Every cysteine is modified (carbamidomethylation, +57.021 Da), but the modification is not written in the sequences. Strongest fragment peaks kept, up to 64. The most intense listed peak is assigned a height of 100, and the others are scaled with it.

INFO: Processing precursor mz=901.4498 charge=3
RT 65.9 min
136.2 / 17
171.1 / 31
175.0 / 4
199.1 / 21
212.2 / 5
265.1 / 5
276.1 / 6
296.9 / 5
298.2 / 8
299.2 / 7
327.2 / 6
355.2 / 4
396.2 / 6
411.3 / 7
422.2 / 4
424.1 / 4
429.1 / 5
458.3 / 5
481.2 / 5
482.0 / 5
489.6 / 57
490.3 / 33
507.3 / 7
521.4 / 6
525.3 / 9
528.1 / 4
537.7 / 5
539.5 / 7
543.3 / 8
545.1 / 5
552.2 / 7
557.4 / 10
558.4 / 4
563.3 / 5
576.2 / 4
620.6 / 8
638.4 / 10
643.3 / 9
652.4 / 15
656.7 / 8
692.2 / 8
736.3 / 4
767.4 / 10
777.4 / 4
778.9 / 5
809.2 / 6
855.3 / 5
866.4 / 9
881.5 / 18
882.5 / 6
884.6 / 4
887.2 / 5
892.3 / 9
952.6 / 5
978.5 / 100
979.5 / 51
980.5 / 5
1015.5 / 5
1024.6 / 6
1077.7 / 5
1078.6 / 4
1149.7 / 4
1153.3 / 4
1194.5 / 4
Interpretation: VVVGSTLPSSGVTYYDVPNDYNVTR - confident
Modifications: none; Formula: C120H184N30O41; Theoretical neutral mass: 2701.3235 Da; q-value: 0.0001; Protein match: DUF1236 domain-containing protein (BK022_06895, A0A1S1P7H2); Location: 88-112; Species: Methylorubrum extorquens; Neutral mass: 2701.328 Da
Fragment ions: 175.0 [y1], 276.1 [y2], 652.4 [y5], 767.4 [y6], 881.5 [y7], 978.5 [y8], 1077.7 [y9], 539.5 [y9^2+], 199.1 [b2], 298.2 [b3], 355.2 [b4], 543.3 [b6], 656.7 [b7], 525.3 [b6-H2O], 638.4 [b7-H2O], 171.1 [a2], 489.6 [y4 or y8^2+], 136.2 [imm Y], 882.5 [y7 isotope], 979.5 [y8 isotope]

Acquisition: The sample was sourced from Methylorubrum extorquens PA1. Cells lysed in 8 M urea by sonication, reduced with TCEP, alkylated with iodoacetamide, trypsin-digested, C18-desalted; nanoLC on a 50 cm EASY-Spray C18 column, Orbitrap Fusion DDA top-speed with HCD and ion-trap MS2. The sample: strain: PA1; material: bacterial cells; setting: in planta (Arabidopsis thaliana phyllosphere). The digest was prepared with trypsin. Run on Orbitrap Fusion, fragmented with HCD. Fragment tolerance: 0.5 m/z.